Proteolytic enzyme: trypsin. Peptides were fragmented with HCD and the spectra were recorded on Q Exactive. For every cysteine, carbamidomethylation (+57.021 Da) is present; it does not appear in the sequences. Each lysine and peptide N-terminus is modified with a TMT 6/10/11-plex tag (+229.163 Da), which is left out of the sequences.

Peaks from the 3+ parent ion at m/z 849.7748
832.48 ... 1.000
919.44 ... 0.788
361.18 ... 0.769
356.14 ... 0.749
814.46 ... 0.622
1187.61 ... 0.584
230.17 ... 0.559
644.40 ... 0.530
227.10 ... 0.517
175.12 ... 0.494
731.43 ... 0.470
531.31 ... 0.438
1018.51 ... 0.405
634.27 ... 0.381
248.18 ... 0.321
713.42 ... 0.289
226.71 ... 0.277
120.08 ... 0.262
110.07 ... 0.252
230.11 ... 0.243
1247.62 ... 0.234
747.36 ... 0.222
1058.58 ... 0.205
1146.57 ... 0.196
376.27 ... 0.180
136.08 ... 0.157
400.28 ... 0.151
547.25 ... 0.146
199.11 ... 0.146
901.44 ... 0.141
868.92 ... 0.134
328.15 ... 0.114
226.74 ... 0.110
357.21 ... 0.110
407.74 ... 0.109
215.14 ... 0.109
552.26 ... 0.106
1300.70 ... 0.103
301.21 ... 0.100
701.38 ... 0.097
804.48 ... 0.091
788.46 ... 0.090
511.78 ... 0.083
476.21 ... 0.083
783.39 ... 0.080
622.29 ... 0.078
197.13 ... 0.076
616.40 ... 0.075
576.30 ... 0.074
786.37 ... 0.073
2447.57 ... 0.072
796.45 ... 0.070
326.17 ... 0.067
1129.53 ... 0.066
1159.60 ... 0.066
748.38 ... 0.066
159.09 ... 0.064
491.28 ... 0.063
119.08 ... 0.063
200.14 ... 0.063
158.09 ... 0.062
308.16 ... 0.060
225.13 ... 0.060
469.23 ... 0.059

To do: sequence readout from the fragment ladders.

The neutral mass is 2546.303 Da for the 3+ precursor at m/z 849.7748.

y series, read from the C-terminus, beginning at water plus a proton (19.018):
y1 175.12: +156.10 = R
y(n) 361.18: +186.06 = a gap that could be W, or A + D, or E + G
y(n) 476.21: +115.03 = possibly D
y(n) 547.25: +71.04 = A
y(n) 634.27: +87.02 = S
y(n) 747.36: +113.09 = L/I
y(n) 919.44: +172.08 = a gap that could be A + T
y(n) 1018.51: +99.07 = V
y(n) 1146.57: +128.06 = Q
y(n) 1247.62: +101.05 = T
MH+ minus the last y ion: 1299.69 = an unassigned stretch

Series: b; read from: N-terminus; start: a proton (1.007):
b1 301.21: +300.20 = A with the terminal +229.16
b2 400.28: +99.07 = V
b3 531.31: +131.03 = M
b4 644.40: +113.09 = L/I
b5 731.43: +87.03 = S
b6 832.48: +101.05 = T
b8 1058.58: +226.10 = a gap that could be E + P
b9 1187.61: +129.03 = E
b10 1300.70: +113.09 = L/I

Combined: AVMLST[gap 226.10]ELTQV[gap 172.08]LSA[gap 115.03][gap 186.06]R. These steps give only the mass of each gap. Any L could be I.

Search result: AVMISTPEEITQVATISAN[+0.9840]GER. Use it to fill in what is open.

PE weighs 226.095, for the gap of 226.10.
AT weighs 172.085, for the gap of 172.08.
N[+0.9840] weighs 115.027, for the gap of 115.03.
GE weighs 186.064, for the gap of 186.06.
Calculated mass 2546.310 Da; observed 2546.303 Da.

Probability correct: 99%
Fragment ions: 175.12: y1; 361.18: y3; 476.21: y4; 547.25: y5; 634.27: y6; 747.36: y7; 919.44: y9; 1018.51: y10; 1146.57: y11; 1247.62: y12; 301.21: b1; 400.28: b2; 531.31: b3; 644.40: b4; 731.43: b5; 832.48: b6; 1058.58: b8; 1187.61: b9; 1300.70: b10; 158.09: y1-NH3; 901.44: y9-H2O; 1129.53: y11-NH3; 713.42: b5-H2O; 814.46: b6-H2O; 616.40: a4; 804.48: a6; 1159.60: a9; 197.13: internal IT-H2O; 199.11: internal TP; 215.14: internal IT; 227.10: internal PE; 230.11: internal TQ; 328.15: internal TPE; 356.14: internal PEE; 469.23: internal PEEI; 230.17: intact tag